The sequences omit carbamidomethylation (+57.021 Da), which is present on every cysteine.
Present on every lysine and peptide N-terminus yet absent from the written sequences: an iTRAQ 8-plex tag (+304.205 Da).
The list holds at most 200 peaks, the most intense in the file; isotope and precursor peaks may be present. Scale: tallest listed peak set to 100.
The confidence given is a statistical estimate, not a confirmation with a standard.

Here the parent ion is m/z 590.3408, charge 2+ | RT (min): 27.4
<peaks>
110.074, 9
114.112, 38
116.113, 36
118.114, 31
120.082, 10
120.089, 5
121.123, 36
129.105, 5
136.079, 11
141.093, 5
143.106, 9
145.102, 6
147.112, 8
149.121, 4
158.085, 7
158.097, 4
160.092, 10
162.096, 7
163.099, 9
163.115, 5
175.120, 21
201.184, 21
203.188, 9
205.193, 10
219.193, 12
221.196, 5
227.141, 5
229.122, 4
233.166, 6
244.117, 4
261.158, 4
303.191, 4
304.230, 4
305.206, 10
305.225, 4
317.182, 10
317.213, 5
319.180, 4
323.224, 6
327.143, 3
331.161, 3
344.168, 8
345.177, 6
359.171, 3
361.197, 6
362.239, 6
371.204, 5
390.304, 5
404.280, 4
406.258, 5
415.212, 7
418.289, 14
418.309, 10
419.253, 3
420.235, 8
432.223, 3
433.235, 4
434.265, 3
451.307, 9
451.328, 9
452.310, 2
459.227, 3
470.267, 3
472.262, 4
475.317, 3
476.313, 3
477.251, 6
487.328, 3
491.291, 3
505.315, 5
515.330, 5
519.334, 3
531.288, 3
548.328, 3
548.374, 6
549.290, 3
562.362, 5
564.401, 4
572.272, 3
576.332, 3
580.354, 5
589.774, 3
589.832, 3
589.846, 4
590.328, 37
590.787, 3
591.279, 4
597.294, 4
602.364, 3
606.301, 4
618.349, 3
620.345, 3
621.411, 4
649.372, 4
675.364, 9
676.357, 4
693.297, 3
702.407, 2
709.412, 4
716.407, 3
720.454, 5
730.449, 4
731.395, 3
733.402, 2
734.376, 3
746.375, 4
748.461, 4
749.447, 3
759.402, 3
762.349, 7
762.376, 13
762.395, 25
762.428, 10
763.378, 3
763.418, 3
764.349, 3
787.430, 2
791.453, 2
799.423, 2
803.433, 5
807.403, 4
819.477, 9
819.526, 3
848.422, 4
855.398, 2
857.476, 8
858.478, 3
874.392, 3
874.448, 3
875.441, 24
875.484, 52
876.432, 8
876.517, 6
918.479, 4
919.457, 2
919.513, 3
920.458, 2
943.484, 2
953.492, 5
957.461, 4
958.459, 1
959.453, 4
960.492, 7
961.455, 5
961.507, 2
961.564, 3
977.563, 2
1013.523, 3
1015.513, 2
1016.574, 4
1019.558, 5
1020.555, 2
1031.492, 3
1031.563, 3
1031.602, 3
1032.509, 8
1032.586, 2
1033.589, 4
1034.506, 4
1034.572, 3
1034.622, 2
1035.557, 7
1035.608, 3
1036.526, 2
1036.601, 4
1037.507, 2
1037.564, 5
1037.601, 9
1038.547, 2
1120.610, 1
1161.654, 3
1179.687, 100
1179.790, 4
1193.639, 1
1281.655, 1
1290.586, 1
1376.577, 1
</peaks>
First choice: ISGSVAWR (0.90)
PTMs: only the fixed ones; Molecular formula: C46[13C]7H86N15[15N]O14; Theoretical neutral mass: 1178.6715 Da; Precursor mass error: -3.7 ppm; Intensity explained: 19%; Cleavages seen: 6 of 7; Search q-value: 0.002; Neutral mass: 1178.667 Da; Order taken from the database: G3-S4
What each peak is: 114.112 is reporter ion; 116.113 is reporter ion; 118.114 is reporter ion; 762.395 is y7; 175.120 is y1; 418.289 is b1; 819.477 is b6; 675.364 is y6; 344.168 is y2-NH3; 415.212 is y3-NH3; 361.197 is y2; 390.304 is a1; 720.454 is a5; 730.449 is b5-H2O; 748.461 is b5; 649.372 is b4

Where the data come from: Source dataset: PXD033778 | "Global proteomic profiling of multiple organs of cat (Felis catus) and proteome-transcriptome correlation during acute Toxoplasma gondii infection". Material from Felis catus was analysed. Experimental condition: time: 7 days post-infection. Protease for the digest: trypsin. Analysis was carried out on TripleTOF 5600.